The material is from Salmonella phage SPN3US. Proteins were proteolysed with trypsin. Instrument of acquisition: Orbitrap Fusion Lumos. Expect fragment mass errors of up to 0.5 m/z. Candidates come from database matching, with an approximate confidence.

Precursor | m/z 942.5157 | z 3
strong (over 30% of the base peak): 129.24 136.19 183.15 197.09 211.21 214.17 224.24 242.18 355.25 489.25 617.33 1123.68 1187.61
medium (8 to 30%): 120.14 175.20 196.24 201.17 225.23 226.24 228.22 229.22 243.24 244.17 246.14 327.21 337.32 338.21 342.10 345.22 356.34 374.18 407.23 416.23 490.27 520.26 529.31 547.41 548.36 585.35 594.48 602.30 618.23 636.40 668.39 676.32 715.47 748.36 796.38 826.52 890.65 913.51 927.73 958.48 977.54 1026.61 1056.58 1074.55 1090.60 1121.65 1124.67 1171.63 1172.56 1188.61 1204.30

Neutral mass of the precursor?
Mass (neutral) 2824.525 Da, computed as (m/z − 1.00728) × 3.

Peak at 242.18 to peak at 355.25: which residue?
Gap 113.07: leucine or isoleucine (L/I), residue mass 113.08.

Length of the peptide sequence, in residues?
24 residues in total.

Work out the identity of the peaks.
136.19 imm Y
175.20 y1+
214.17 a2+
242.18 b2+
327.21 a3+ or y3-H2O+
337.32 b3-H2O+
345.22 y3+
355.25 b3+
356.34 b3+ isotope
416.23 y4+
489.25 y9++
529.31 y5+
547.41 b5-H2O+
594.48 y11++
676.32 y6+
890.65 y8+
977.54 y9+
1090.60 y10+
1171.63 a10+
1187.61 y11+ or y20++

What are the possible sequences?
QLLPIYDKPMIYYPLSTLM[Oxidation]LAGIR
Match confidence: secure, 99%